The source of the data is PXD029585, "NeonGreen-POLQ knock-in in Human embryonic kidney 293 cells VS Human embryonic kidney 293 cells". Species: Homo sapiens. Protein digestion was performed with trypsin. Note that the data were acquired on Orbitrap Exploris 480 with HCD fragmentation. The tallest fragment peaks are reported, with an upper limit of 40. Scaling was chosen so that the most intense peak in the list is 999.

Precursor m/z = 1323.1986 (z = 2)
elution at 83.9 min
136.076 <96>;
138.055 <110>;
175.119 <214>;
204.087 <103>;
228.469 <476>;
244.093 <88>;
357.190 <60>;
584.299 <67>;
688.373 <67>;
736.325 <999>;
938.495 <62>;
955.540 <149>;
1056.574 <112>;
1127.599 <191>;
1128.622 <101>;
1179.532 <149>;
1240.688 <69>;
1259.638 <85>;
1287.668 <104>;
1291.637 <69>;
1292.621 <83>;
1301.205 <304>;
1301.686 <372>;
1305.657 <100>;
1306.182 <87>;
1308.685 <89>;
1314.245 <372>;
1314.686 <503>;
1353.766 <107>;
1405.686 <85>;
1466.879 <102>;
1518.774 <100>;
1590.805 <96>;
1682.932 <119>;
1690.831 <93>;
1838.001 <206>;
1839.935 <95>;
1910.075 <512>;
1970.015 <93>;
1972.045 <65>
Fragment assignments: 136.076 Imm-Y; 175.119 y1; 357.190 b3; 736.325 b6; 938.495 y9-NH3; 955.540 y9; 1056.574 y10; 1127.599 y11; 1179.532 b10; 1240.688 y12; 1287.668 y23++; 1292.621 b11; 1314.686 p-NH3++; 1353.766 y13; 1405.686 b12; 1466.879 y14; 1518.774 b13; 1682.932 y16; 1910.075 y18
Peptide candidates:
1. ARETYDNISEILIATPLQQVASGR: very likely
Modifications: none
Explained intensity: 55%
Cleavages seen: 11 of 23
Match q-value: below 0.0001
Protein: Lysine-specific demethylase 4D (KDM4D, Q6B0I6)
Neutral mass: 2644.383 Da